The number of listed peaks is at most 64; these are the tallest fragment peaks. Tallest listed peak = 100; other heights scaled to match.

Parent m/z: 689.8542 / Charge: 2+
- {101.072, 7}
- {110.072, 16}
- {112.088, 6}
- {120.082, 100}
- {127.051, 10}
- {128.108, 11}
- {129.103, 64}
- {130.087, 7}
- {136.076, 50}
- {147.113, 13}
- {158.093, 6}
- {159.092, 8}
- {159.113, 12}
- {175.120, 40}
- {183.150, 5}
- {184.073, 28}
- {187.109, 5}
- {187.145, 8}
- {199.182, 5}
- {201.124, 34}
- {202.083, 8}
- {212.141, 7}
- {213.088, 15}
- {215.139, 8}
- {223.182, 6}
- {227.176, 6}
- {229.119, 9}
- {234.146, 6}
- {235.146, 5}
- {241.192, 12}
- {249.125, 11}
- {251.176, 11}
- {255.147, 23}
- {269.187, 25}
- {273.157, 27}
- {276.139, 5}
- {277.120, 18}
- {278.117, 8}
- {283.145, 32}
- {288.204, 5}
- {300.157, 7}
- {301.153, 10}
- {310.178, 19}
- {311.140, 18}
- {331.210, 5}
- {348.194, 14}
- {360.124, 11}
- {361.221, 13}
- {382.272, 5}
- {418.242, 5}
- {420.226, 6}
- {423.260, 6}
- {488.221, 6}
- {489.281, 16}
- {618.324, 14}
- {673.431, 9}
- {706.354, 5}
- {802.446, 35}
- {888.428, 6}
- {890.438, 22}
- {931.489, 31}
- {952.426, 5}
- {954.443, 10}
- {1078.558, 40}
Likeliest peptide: GSGVFEIAEASGVR, 99%
Error: +3.6 ppm
Share of listed intensity explained: 43%
Bonds covered: 9 of 13
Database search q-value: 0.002
Protein: Heat shock protein 75 kDa, mitochondrial (TRAP1, Q12931)
Protein positions: 235-248
Order not fixed by the main ion series: G1-G3, I7-A8, G12-V13
Matched peaks: 175.120 y1+, 331.210 y3+, 418.242 y4+, 489.281 y5+, 618.324 y6+, 802.446 y8+, 931.489 y9+, 1078.558 y10+, 202.083 b3+, 301.153 b4+, 890.438 b9+, 158.093 y1-NH3+, 127.051 b2-H2O+, 184.073 b3-H2O+, 273.157 a4+, 249.125 internal FE-CO, 277.120 internal FE, 112.088 R-NH3 immonium, 120.082 F immonium

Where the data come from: Source species: Homo sapiens. Proteins were cut into peptides with trypsin. Fragmentation by HCD; spectra measured on Q Exactive.